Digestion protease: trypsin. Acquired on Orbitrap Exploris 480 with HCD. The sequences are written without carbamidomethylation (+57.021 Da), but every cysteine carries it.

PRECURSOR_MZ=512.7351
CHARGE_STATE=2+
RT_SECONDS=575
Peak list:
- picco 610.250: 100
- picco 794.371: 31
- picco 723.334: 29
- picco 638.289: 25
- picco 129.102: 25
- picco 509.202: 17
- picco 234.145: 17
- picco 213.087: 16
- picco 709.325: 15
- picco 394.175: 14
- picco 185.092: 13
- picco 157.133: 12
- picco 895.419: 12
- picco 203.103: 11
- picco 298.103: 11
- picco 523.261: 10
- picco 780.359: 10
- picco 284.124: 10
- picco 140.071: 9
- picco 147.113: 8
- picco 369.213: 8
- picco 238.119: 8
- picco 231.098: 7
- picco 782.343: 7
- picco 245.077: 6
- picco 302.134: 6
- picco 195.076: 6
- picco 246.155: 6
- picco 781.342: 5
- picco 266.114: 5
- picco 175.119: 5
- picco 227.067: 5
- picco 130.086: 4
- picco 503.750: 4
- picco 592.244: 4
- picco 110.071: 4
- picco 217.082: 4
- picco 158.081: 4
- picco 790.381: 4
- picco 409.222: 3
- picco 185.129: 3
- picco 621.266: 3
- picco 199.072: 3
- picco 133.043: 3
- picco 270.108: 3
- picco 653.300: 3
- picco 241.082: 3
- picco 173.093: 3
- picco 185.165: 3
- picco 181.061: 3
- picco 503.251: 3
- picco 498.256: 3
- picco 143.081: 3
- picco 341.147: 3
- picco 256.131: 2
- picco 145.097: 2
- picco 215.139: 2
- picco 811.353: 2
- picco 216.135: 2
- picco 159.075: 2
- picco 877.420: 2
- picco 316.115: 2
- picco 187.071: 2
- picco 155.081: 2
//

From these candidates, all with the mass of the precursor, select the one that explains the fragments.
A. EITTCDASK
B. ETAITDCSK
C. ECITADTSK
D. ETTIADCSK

B, which is ETAITDCSK.

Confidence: 99%
Fragment ions:
* 129.102 = y1-H2O
* 130.086 = y1-NH3
* 133.043 = imm. C(cam)
* 145.097 = int(TA-CO)
* 147.113 = y1
* 155.081 = int(TA-H2O)
* 157.133 = int(AI-CO)
* 173.093 = int(TA)
* 185.129 = int(AI)
* 199.072 = int(TD-H2O)
* 203.103 = a2
* 213.087 = b2-H2O
* 215.139 = int(IT)
* 216.135 = y2-H2O
* 217.082 = int(TD)
* 231.098 = b2
* 234.145 = y2
* 284.124 = b3-H2O
* 302.134 = b3
* 394.175 = y3
* 498.256 = b5-H2O
* 509.202 = y4
* 592.244 = y5-H2O
* 610.250 = y5
* 723.334 = y6
* 794.371 = y7
* 895.419 = y8